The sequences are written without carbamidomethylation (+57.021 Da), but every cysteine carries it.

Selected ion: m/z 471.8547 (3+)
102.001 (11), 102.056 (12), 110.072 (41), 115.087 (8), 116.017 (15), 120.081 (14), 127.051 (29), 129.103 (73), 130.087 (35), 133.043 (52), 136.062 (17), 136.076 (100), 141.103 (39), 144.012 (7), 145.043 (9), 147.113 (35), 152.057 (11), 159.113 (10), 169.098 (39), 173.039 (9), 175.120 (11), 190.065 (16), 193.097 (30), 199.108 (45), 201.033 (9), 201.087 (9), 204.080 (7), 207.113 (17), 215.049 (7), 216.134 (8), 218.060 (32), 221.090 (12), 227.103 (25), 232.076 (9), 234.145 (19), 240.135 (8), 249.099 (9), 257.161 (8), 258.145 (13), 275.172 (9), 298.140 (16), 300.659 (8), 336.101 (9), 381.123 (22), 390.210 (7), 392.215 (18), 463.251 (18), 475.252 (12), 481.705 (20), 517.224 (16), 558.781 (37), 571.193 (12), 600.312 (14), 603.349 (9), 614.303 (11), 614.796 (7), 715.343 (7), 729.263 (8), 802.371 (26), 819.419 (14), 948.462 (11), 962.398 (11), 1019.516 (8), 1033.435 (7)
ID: CGYACSDHASASK
Posterior probability: 0.99
Formula: C55H84N18O22S2
Calculated monoisotopic mass: 1412.5449 Da
Precursor error: -1.9 ppm
Taxon: Neurospora crassa
Precursor neutral mass: 1412.542 Da
Fragment annotation: 110.072 [H immonium] | 129.103 [y1-H2O] | 130.087 [y1-NH3] | 133.043 [a1] | 136.076 [Y immonium] | 147.113 [y1] | 190.065 [a2] | 204.080 [int. AC-CO] | 216.134 [y2-H2O] | 218.060 [b2] | 232.076 [int. AC] | 234.145 [y2] | 300.659 [y6 2+] | 381.123 [b3] | 392.215 [y4] | 463.251 [y5] | 481.705 [y9 2+] | 517.224 [y10 2+] | 600.312 [y6] | 715.343 [y7] | 802.371 [y8] | 962.398 [y9] | 1033.435 [y10]

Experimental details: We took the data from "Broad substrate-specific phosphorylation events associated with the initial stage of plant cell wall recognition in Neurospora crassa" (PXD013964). Sample source (organism): Neurospora crassa. Experimental condition: strain: FGSC 2489; genotype: wild type; medium: Vogel's salts, pre-grown on 2% sucrose; treatment: D-galacturonic acid + L-rhamnose; dose: 1 mM each; time: 2 minute. Cleaved with trypsin. Mass spectrometer: Q Exactive.